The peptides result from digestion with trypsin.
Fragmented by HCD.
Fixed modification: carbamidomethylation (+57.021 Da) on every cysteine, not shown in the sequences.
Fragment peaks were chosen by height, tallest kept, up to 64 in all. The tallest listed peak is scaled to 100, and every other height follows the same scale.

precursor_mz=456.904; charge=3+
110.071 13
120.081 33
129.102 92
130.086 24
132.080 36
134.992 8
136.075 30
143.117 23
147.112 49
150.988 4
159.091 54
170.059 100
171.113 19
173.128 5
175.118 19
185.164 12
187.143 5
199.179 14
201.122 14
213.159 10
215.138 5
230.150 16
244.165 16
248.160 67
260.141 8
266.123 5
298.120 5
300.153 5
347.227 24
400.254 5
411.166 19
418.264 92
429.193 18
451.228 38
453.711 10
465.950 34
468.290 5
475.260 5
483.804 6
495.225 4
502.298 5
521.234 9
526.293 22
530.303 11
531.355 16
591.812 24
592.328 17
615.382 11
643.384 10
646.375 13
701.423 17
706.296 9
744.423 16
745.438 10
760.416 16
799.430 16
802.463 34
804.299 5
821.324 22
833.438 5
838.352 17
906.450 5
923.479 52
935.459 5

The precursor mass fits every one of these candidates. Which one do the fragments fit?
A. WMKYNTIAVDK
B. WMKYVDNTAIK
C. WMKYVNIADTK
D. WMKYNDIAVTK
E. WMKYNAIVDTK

Candidate D: WMKYNDIAVTK.

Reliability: secure
Assigned peaks: 147.112 [y1] | 248.160 [y2] | 347.227 [y3] | 418.264 [y4] | 646.375 [y6] | 760.416 [y7] | 923.479 [y8] | 526.293 [y9^2] | 591.812 [y10^2] | 838.352 [b6] | 129.102 [y1-H2O] | 130.086 [y1-NH3] | 230.150 [y2-H2O] | 400.254 [y4-H2O] | 201.122 [y4-NH3^2] | 906.450 [y8-NH3] | 429.193 [b3-NH3] | 706.296 [b5-NH3] | 821.324 [b6-NH3] | 411.166 [b6-NH3^2] | 451.228 [precursor-NH3^3] | 143.117 [internal AV-CO] | 171.113 [internal AV] | 260.141 [internal MK] | 300.153 [internal DIA] | 521.234 [internal KYND] | 136.075 [imm Y] | 159.091 [imm W]